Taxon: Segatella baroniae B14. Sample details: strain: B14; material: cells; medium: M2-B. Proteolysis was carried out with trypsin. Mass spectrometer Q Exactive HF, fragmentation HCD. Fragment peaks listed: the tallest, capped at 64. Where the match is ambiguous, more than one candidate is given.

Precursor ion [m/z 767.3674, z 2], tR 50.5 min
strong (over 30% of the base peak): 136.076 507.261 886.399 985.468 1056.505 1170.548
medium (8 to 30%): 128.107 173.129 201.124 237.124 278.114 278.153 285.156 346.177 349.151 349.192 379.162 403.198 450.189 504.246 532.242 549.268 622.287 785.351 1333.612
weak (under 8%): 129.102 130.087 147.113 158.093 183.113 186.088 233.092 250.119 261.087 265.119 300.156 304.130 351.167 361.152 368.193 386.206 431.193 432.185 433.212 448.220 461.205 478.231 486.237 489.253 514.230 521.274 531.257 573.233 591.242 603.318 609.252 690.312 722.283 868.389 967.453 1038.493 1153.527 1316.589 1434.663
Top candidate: VTYNAVTYDGTAMK
How sure: secure
Lower-ranked matches: none
Modified residues: none
Elemental formula: C67H104N16O23S
Calculated mass: 1532.7181 Da
Intensity explained: 86%
Backbone bonds with an ion: 12 of 13
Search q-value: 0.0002
Taxon: Segatella baroniae
Observed mass: 1532.720 Da
Fragment annotation:
- 129.102: y1-H2O
- 130.087: y1-NH3
- 136.076: imm Y
- 147.113: y1
- 158.093: int. NA-CO
- 173.129: a2
- 183.113: b2-H2O
- 186.088: int. NA
- 201.124: b2
- 237.124: int. TY-CO
- 250.119: int. YN-CO
- 265.119: int. TY
- 278.114: int. YN
- 278.153: y2
- 285.156: int. NAV
- 346.177: b3-H2O
- 349.151: int. YNA
- 349.192: y3
- 361.152: int. GTAM
- 379.162: int. TYN
- 386.206: int. NAVT
- 433.212: y4-NH3
- 448.220: int. YNAV
- 461.205: b4-NH3
- 478.231: b4
- 489.253: y5-H2O
- 507.261: y5
- 521.274: a5
- 531.257: b5-H2O
- 532.242: b5-NH3
- 549.268: b5
- 622.287: y6
- 785.351: y7
- 868.389: y8-H2O
- 886.399: y8
- 967.453: y9-H2O
- 985.468: y9
- 1038.493: y10-H2O
- 1056.505: y10
- 1153.527: y11-NH3
- 1170.548: y11
- 1316.589: y12-NH3
- 1333.612: y12
- 1434.663: y13